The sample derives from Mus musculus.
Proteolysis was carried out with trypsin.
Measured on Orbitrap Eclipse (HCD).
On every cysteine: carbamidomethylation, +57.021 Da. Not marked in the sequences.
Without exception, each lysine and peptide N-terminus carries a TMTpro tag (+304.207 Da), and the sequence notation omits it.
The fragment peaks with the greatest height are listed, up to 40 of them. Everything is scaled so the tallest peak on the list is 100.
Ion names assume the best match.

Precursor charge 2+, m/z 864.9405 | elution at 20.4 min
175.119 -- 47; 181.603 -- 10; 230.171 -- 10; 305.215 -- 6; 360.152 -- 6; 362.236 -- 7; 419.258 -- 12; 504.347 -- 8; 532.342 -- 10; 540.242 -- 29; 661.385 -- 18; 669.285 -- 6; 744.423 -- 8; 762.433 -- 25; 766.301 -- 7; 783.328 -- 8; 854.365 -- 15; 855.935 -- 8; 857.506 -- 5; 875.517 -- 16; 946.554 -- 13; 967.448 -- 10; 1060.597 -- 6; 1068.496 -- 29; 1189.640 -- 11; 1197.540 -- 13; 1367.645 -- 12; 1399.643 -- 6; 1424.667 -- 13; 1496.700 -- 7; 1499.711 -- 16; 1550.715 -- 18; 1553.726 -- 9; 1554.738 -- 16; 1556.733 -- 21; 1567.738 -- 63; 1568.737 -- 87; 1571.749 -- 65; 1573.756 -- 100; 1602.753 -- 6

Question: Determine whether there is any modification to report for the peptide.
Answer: No.

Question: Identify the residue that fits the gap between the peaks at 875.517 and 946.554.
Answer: A gap of 71.037 fits alanine (A), residue mass 71.037.

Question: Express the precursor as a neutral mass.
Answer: From (m/z − 1.00728) × 2 we get 1727.866 Da.

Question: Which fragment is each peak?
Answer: 175.12 (y1), 540.24 (y4), 669.29 (y5), 783.33 (y6), 854.37 (y7), 967.45 (y8), 1068.50 (y9), 1197.54 (y10), 1367.65 (y12), 362.24 (b1), 419.26 (b2), 532.34 (b3), 661.39 (b4), 762.43 (b5), 875.52 (b6), 946.55 (b7), 1060.60 (b8), 1189.64 (b9), 360.15 (y3-NH3), 766.30 (y6-NH3), 744.42 (b5-H2O), 857.51 (b6-H2O), 504.35 (a3), 855.94 (precursor-H2O++), 305.22 (whole tag)

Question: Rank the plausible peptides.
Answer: GGIETIANEYSDR [firm]

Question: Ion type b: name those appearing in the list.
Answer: b1, b2, b3, b4, b5, b6, b7, b8 and b9.

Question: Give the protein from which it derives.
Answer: Heat shock 70 kDa protein 4L (Hspa4l, P48722), residues 21 to 33; the same sequence is also encoded elsewhere (other genes: 1).

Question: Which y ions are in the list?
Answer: y1, y4, y5, y6, y7, y8, y9, y10 and y12.

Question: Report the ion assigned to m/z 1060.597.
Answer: mz=1060.597; ion=b8; description=the first 8 residues (GGIETIAN), charge 1+